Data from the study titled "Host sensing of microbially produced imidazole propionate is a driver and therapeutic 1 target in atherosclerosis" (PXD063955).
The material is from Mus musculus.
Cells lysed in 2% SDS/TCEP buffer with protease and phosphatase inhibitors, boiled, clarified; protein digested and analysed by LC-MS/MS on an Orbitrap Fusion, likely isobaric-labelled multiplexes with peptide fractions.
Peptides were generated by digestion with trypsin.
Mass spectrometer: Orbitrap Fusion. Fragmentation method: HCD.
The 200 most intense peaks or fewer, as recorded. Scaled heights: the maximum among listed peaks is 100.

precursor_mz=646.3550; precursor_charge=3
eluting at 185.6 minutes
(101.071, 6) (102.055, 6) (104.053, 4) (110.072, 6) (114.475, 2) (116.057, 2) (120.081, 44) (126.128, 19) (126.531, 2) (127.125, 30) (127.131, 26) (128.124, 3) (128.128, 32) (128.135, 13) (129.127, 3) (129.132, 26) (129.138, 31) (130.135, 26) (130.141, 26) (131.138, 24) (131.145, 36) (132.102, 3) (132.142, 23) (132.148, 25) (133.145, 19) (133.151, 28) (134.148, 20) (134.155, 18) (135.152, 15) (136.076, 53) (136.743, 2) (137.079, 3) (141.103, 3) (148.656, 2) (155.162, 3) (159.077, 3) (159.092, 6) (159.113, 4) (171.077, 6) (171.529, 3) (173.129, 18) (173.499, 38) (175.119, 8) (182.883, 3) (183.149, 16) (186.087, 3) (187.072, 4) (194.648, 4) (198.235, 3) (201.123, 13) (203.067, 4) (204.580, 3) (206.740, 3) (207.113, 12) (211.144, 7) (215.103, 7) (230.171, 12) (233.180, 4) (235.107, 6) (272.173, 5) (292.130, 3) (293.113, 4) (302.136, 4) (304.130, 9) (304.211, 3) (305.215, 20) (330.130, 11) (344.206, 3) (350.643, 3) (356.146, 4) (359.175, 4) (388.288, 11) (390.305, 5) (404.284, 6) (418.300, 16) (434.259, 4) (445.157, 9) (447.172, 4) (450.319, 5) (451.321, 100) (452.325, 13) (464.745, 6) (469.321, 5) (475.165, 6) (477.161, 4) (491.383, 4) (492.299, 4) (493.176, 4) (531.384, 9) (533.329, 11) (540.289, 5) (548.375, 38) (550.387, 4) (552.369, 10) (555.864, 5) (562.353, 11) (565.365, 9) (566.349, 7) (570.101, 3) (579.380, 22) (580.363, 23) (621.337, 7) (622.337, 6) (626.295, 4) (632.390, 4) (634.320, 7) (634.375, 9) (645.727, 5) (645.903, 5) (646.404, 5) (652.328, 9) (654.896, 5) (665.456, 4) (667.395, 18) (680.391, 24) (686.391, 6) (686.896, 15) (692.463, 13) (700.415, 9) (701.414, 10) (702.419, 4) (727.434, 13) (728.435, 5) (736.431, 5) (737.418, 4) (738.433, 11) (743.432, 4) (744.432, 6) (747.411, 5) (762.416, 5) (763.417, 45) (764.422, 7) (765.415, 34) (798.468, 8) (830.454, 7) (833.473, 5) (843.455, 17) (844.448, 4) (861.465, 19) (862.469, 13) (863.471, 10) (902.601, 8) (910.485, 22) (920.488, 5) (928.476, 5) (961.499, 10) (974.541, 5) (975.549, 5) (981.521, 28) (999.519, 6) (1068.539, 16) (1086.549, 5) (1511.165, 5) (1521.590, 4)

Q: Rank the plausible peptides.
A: [+304.2071]-EMSLYASLASEK[+304.2071] - secure

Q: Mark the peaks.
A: 102.055 [Imm-E], 104.053 [Imm-M], 126.128 [tag reporter], 127.125 [tag reporter], 127.131 [tag reporter], 128.124 [tag reporter], 128.128 [tag reporter], 128.135 [tag reporter], 129.127 [tag reporter], 129.132 [tag reporter], 129.138 [tag reporter], 130.135 [tag reporter], 130.141 [tag reporter], 131.138 [tag reporter], 131.145 [tag reporter], 132.142 [tag reporter], 132.148 [tag reporter], 133.145 [tag reporter], 133.151 [tag reporter], 134.148 [tag reporter], 134.155 [tag reporter], 135.152 [tag reporter], 136.076 [Imm-Y], 137.079 [Imm-Y 13C], 305.215 [cleaved tag], 434.259 [b(1)], 451.321 [y(1)], 452.325 [y(1) 13C], 562.353 [y(2)-H2O], 580.363 [y(2)], 634.320 [b(3)-H2O], 652.328 [b(3)], 667.395 [y(3)], 737.418 [a(4)], 738.433 [y(4)], 747.411 [b(4)-H2O], 765.415 [b(4)], 928.476 [b(5)], 999.519 [b(6)], 1068.539 [b(7)-H2O], 1086.549 [b(7)]